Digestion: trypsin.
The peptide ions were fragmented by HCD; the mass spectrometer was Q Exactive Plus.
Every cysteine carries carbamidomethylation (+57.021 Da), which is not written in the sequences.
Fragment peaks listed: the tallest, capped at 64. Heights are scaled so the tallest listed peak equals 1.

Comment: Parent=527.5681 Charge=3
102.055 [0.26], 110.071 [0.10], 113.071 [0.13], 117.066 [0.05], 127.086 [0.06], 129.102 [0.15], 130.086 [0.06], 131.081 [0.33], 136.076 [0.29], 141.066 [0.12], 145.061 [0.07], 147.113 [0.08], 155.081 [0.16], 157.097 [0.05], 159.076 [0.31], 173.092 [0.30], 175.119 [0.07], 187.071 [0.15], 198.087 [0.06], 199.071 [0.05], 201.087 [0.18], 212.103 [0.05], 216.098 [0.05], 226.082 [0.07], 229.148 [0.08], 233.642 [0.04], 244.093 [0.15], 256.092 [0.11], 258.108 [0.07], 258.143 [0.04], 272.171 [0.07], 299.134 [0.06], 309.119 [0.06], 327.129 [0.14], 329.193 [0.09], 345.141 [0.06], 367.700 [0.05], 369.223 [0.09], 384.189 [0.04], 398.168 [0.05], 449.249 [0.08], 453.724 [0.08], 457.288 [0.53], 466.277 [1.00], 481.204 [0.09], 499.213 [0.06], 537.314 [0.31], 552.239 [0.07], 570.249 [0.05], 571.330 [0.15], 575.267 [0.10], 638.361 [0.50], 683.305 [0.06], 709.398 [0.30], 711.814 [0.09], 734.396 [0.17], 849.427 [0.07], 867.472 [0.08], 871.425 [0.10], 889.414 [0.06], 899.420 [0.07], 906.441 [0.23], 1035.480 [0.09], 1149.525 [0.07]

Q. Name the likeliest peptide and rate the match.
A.
* ASGSENEGDYNPGRK (0.99)

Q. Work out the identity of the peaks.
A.
m/z 147.113: y1+
m/z 457.288: y4+
m/z 229.148: y4++
m/z 571.330: y5+
m/z 734.396: y6+
m/z 367.700: y6++
m/z 849.427: y7+
m/z 906.441: y8+
m/z 453.724: y8++
m/z 1035.480: y9+
m/z 1149.525: y10+
m/z 575.267: y10++
m/z 683.305: y12++
m/z 711.814: y13++
m/z 159.076: b2+
m/z 216.098: b3+
m/z 129.102: y1-H2O+
m/z 130.086: y1-NH3+
m/z 889.414: y8-NH3+
m/z 141.066: b2-H2O+
m/z 198.087: b3-H2O+
m/z 131.081: a2+
m/z 102.055: E immonium
m/z 136.076: Y immonium

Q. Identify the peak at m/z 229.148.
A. m/z 229.148 = y4++; the last 4 residues (PGRK), charge 2+.

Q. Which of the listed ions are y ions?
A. y1, y4, y5, y6, y7, y8, y9, y10, y12 and y13.